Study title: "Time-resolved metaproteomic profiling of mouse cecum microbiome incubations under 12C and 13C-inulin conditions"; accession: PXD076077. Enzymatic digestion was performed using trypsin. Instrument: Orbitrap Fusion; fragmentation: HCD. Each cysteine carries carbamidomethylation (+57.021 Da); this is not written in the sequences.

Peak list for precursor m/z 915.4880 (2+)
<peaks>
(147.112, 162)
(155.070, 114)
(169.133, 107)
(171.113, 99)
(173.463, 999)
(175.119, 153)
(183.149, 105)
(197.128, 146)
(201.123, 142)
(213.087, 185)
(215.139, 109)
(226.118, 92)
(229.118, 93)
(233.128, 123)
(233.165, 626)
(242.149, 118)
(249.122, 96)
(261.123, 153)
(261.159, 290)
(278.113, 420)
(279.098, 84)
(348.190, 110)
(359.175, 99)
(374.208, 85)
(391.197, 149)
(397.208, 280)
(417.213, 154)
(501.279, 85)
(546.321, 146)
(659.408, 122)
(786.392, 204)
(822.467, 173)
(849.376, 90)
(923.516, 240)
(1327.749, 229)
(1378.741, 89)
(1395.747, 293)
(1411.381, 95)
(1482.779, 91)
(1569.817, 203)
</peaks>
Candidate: FLSSPDFLTYLANTLK (0.99)
Calculated monoisotopic mass: 1828.9611 Da; Mass error: +0.2 ppm; Backbone bonds with an ion: 8 of 15; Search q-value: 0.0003
Ions assigned:
147.112 → y1+
546.321 → y5+
659.408 → y6+
822.467 → y7+
923.516 → y8+
1395.747 → y12+
1482.779 → y13+
1569.817 → y14+
261.159 → b2+
348.190 → b3+
417.213 → b4-H2O+
233.165 → a2+